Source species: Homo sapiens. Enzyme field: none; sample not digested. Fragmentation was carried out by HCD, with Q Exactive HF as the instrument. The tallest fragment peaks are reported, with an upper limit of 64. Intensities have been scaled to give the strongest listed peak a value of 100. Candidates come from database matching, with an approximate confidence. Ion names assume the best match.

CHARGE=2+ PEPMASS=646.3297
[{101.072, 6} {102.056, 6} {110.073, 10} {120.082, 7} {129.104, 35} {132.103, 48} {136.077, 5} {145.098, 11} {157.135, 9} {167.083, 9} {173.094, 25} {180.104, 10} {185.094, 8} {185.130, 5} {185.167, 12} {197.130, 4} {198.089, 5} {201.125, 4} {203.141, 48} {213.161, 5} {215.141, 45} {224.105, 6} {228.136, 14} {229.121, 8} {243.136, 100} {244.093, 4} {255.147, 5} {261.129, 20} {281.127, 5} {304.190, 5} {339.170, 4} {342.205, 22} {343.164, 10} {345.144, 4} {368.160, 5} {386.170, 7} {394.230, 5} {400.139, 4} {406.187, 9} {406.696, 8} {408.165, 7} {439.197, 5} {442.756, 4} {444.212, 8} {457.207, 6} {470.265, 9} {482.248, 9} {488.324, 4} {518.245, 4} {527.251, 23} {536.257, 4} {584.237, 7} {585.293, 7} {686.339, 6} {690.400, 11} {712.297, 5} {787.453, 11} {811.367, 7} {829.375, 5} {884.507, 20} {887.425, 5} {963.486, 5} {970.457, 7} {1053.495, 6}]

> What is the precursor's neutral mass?
M = (m/z − 1.00728) × 2 = 1290.645 Da.

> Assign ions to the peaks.
b2 243.14 | y1 132.10 | y2 203.14 | a2 215.14 | TA internal 173.09 | b3 342.21 | VQ internal 228.14 | TA-CO internal 145.10 | VQD internal 343.16 | b4 470.27 | VQDT internal 444.21 | EV internal 229.12 | b5 585.29 | b10-H2O 970.46 | E immonium 102.06 | Q immonium 101.07 | b6 686.34 | y2-H2O 185.13 | b9 887.43 | y3 304.19 | QDT internal 345.14 | QD internal 244.09 | EV-CO internal 201.13

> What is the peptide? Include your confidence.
{"IEVQDTSGGTTAL": "high"}

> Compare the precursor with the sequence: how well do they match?
Error in ppm: +11.2 (calculated m/z 646.3224).

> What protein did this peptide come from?
DNA damage-binding protein 1 (DDB1, Q16531), residues 740 to 752.

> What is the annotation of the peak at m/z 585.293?
The peak at m/z 585.293 comes from b5, that is, the first 5 residues (IEVQD), charge 1+.